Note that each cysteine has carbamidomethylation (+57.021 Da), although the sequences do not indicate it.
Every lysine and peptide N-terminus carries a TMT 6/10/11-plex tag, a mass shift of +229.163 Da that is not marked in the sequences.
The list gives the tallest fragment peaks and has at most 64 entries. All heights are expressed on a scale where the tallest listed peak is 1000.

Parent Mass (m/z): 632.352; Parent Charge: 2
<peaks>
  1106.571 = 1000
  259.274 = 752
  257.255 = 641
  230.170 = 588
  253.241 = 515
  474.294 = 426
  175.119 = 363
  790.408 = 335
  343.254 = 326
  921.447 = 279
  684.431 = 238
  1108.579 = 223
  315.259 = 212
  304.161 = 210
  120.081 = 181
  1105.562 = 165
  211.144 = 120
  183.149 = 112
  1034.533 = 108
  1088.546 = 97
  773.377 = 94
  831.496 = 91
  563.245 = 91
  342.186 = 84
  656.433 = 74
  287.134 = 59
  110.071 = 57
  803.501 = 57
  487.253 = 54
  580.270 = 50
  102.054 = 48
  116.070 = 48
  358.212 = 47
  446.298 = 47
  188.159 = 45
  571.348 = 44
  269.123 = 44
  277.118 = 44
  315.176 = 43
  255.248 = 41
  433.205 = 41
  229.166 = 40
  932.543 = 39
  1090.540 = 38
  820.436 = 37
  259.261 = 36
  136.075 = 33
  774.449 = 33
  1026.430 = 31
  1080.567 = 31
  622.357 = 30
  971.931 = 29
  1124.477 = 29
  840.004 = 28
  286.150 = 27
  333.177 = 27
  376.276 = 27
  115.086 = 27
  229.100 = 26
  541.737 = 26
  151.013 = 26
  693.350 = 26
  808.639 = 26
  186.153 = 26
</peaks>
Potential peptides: {"IMPIFEER": "very high"}
Calculated monoisotopic mass: 1262.6896 Da | Intensity explained: 47% | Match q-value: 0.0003 | Precursor neutral mass: 1262.689 Da | Residues the ladder does not order: none
Marked peaks: y1 175.12 | y2 304.16 | y3 433.21 | y4 580.27 | y5 693.35 | y6 790.41 | y7 921.45 | b1 343.25 | b2 474.29 | b3 571.35 | b4 684.43 | b5 831.50 | y2-18 286.15 | y2-17 287.13 | y4-17 563.25 | y6-17 773.38 | a1 315.26 | a2 446.30 | a4 656.43 | a5 803.50 | int. MPI 342.19 | int. PIF 358.21 | int. PIFE 487.25 | imm E 102.05 | imm F 120.08 | whole tag 230.17

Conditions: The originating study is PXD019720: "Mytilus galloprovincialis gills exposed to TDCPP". Derived from Mytilus galloprovincialis. Sample details: run type: fraction series; material: gills; mixed conditions: control, solvent control (acetone) and TDCPP 10 µg/L at 7 and 28 days; extract: high pH reversed-phase peptide fraction; fraction: fraction 5. Enzyme: trypsin. Instrument for these spectra: LTQ Orbitrap Elite.